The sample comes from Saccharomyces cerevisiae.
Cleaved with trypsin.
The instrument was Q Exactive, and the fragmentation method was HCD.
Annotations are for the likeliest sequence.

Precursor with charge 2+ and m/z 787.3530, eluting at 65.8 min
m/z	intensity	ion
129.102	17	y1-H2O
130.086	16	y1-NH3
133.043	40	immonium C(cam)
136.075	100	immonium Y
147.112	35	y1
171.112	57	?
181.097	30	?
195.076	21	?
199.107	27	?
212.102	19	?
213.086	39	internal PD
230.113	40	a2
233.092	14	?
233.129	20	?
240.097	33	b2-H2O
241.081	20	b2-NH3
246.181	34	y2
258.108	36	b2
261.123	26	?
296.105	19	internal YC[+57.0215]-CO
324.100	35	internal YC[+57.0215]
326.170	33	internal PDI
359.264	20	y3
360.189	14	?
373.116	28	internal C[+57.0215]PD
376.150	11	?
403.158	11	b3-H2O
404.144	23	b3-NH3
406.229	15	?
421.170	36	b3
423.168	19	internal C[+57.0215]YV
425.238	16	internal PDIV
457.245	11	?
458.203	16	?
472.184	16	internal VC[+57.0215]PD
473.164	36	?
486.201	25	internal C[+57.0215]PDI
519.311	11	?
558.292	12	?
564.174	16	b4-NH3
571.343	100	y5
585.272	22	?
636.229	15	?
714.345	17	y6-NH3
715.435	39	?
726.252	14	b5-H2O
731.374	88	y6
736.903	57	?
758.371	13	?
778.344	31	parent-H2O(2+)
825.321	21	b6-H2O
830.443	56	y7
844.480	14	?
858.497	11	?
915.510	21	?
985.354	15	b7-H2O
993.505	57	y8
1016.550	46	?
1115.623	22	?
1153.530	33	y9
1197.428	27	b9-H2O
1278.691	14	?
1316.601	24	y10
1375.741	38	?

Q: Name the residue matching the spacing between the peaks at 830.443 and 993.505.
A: The spacing comes out at 163.062. That corresponds to tyrosine (Y), residue mass 163.063.

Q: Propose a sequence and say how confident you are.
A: QEYC[+57.0215]YVC[+57.0215]PDIVK [99%]

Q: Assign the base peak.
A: m/z 571.343 is due to y5, that is, the last 5 residues (PDIVK), charge 1+.

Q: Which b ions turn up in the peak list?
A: b2 and b3.

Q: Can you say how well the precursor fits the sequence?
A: Calc. m/z 787.3549, error -2.4 ppm.